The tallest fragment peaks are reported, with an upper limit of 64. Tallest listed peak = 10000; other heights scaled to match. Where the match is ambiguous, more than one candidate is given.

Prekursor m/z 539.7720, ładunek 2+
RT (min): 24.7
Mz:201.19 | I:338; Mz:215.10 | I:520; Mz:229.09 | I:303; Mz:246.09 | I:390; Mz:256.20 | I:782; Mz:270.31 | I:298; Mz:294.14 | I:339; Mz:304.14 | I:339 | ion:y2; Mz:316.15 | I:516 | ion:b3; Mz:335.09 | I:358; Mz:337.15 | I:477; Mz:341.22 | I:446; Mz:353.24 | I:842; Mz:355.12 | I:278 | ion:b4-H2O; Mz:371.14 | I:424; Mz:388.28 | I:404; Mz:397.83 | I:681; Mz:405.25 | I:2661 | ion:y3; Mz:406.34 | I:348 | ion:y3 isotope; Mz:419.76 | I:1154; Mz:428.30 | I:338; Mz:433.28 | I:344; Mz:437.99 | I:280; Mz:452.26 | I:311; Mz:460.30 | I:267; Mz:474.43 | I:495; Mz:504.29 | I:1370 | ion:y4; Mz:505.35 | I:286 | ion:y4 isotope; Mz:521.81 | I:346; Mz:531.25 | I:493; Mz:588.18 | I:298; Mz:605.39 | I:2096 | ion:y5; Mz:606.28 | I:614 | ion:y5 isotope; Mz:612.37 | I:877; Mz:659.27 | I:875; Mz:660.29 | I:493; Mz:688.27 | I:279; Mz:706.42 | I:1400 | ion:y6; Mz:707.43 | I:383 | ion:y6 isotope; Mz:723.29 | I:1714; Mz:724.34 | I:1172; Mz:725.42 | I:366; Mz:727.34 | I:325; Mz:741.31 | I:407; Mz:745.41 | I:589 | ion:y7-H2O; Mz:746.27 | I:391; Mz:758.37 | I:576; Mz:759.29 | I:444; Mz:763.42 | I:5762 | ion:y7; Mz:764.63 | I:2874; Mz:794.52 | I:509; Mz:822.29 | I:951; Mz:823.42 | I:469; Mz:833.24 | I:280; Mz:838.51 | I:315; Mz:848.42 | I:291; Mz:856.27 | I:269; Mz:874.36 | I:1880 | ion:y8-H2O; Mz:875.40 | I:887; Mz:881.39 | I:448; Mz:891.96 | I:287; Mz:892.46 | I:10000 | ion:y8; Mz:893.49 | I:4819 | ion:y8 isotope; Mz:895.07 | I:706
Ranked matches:
1) SVEGTTVTER, 0.99
Formula: C43H75N13O19 | Mass error: -0.7 ppm | Explained intensity: 55% | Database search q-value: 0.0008 | Observed mass: 1077.529 Da | Peptide ends: one end was not made by the enzyme

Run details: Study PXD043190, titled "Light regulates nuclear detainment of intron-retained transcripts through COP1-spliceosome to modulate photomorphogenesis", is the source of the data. In terms of species, the sample is from Arabidopsis thaliana. Immunoprecipitation of tagged DCS proteins, on-bead Lys-C/trypsin digestion, StageTip cleanup; Easy-nLC 1200 with a 35 cm C18 column, 75 min gradient; Orbitrap Eclipse DDA with HCD fragmentation and ion-trap MS2. The sample: genotype: DCS5 overexpression (YFP tag); treatment: immunoprecipitation bait DCS5 (YFP tag). Peptides were produced with trypsin as the protease. Dissociation method: HCD. Fragment masses are of low resolution, good to about 0.5 m/z.